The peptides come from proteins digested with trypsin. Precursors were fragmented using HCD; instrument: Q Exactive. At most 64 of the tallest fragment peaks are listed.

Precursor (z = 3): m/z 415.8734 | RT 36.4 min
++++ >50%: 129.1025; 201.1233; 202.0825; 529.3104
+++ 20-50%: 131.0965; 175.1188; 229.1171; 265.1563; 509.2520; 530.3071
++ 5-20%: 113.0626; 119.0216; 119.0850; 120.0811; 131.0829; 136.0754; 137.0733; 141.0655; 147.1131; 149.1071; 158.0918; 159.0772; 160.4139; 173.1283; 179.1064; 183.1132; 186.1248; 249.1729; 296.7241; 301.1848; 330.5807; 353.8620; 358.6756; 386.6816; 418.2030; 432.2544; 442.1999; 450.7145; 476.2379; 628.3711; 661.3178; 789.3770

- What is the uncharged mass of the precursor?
  1244.598 Da, calculated as (m/z − 1.00728) × 3.

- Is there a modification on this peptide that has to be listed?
  None.

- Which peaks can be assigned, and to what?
  175.1188 [y1+], 418.2030 [y3+], 661.3178 [y5+], 789.3770 [y6+], 509.2520 [y8++], 229.1171 [b2+], 158.0918 [y1-NH3+], 386.6816 [y6-NH3++], 450.7145 [y7-H2O++], 201.1233 [a2+]

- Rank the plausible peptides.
    DLVEQDKNER (99%)

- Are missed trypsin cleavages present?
  1 skipped, after K7.

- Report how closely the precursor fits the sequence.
  That is an error of -1.1 ppm, since the calculated m/z is 415.8738.